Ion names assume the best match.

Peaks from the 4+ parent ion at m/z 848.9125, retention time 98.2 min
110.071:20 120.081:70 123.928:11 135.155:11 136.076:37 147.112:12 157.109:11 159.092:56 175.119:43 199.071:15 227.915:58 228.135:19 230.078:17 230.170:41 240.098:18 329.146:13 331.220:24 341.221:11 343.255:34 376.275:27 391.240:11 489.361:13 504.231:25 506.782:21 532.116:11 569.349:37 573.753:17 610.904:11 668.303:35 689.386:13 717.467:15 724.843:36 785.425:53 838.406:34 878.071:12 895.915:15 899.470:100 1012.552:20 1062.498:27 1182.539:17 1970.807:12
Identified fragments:
175.119,y1
331.220,y2
504.231,y8++
668.303,y12++
724.843,y13++
838.406,y15++
895.915,y16++
1062.498,y18++
343.255,b1
569.349,b3
785.425,b5
899.470,b6
1012.552,b7
157.109,y1-H2O
1182.539,y20-NH3++
228.135,int. NL
230.078,int. DN
329.146,int. GGVD
341.221,int. NLI
120.081,immonium F
159.092,immonium W
230.170,tag ion
Candidate peptides:
1. [+229.1629]-LPESENLQEFWDNLIGGVDMVTDDDRR - 99%
Molecular formula: C143[13C]4H227N38[15N]O51S; Calculated mass: 3391.6193 Da; Matched intensity: 68%; Bond coverage: 13 of 26; Observed mass: 3391.621 Da; Order not fixed by the main ion series: P2-E3, S4-E5, Q8-E9, F10-W11, N13-L14, G16-D19, M20-D25

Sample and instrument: This sample is of Homo sapiens origin. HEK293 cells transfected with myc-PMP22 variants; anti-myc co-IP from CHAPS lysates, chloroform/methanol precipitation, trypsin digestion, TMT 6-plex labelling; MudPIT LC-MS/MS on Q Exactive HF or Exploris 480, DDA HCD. Experimental condition: strain: HEK293; material: cell lysate; treatment: anti-myc co-immunoprecipitation (PMP22 bait); extract: anti-myc immunoprecipitate; method: TMT 6-plex, MudPIT LC-MS/MS. Proteolysis: trypsin. The fragments were produced by HCD.